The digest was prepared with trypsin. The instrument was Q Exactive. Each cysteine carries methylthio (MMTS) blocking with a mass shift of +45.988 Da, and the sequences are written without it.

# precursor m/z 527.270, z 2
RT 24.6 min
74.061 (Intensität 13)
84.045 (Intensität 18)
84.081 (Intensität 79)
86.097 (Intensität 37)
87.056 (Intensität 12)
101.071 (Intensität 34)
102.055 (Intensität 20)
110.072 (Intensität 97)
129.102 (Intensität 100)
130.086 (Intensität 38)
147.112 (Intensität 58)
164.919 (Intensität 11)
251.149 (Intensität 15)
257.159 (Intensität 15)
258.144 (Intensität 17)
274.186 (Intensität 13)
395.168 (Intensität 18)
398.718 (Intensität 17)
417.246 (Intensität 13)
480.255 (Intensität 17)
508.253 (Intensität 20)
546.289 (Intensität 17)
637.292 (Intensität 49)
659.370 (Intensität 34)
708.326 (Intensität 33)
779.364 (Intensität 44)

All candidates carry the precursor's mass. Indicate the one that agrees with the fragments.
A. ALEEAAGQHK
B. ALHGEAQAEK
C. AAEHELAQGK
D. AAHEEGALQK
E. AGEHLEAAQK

Option: E; peptide: AGEHLEAAQK.

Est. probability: 99%
What each peak is: immonium E-H2O = 84.045; immonium K-NH3 = 84.081; immonium L/I = 86.097; a2+ = 101.071; immonium E = 102.055; immonium H = 110.072; y1-H2O+ = 129.102; y1-NH3+ = 130.086; y1+ = 147.112; int HL = 251.149; y2-H2O+ = 257.159; y2-NH3+ = 258.144; b4+ = 395.168; y7++ = 398.718; y4+ = 417.246; a5+ = 480.255; b5+ = 508.253; y5+ = 546.289; b6+ = 637.292; y6+ = 659.370; b7+ = 708.326; b8+ = 779.364